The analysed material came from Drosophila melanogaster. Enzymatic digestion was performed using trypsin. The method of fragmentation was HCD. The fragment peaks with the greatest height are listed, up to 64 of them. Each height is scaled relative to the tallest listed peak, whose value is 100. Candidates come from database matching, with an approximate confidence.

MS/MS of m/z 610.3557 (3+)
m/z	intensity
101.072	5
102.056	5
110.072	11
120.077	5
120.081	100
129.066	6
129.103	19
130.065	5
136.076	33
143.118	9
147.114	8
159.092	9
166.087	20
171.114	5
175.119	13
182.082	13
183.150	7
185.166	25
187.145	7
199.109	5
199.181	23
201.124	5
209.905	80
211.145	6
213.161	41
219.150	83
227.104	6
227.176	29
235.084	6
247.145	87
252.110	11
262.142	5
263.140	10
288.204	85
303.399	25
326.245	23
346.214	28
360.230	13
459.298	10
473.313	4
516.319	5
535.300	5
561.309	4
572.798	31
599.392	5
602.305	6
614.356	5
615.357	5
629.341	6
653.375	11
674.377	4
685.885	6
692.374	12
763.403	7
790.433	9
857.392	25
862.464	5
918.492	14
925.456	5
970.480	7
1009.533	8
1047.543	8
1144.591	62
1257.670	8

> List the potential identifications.
VFVIILPEGAHHLDLR
Certainty: high

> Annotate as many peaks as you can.
Imm-F	120.081
b_2	247.145
y_2	288.204
a_2	219.150
y_10	1144.591
VI internal	213.161
y_10++	572.798
II internal	227.176
b_3	346.214
VI-CO internal	185.166
VII internal	326.245
II-CO internal	199.181
y_8	918.492
y_1	175.119
FVI internal	360.230
Imm-H	110.072
y_5	653.375
b_4	459.298
y_6	790.433
y_11	1257.670
y_9	1047.543
LP-CO internal	183.150
y_11++	629.341
GA internal	129.066
LP internal	211.145
y_12++	685.885
PE internal	227.104
Imm-E	102.056
y_4	516.319
GA-CO internal	101.072
PE-CO internal	199.109
FVII internal	473.313

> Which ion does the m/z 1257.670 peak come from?
The m/z 1257.670 peak is y_11, meaning the last 11 residues (LPEGAHHLDLR), charge 1+.